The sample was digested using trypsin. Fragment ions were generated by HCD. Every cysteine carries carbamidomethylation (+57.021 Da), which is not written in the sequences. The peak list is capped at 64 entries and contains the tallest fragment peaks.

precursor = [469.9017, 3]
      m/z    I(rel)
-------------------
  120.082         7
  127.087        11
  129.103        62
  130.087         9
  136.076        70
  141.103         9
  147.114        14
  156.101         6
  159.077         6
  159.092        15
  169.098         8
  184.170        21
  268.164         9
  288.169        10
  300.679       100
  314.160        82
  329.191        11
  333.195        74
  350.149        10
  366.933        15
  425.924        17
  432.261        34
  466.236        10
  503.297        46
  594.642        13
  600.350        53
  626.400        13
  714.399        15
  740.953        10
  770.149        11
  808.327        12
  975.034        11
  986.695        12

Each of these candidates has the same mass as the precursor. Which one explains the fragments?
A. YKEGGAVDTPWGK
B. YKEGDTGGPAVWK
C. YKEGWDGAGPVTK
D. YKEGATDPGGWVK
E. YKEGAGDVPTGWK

B, which is YKEGDTGGPAVWK. Per candidate, the matched b and y ions number 1 for A, 8 for B, 1 for C, 2 for D and 2 for E.

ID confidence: 99%
What each peak is:
* 147.114 = y_1
* 333.195 = y_2
* 432.261 = y_3
* 503.297 = y_4
* 600.350 = y_5
* 300.679 = y_5^2+
* 329.191 = y_6^2+
* 714.399 = y_7
* 129.103 = y_1-18
* 130.087 = y_1-17
* 141.103 = internal PA-28
* 159.077 = internal TG
* 169.098 = internal PA
* 268.164 = internal PAV
* 136.076 = imm(Y)
* 159.092 = imm(W)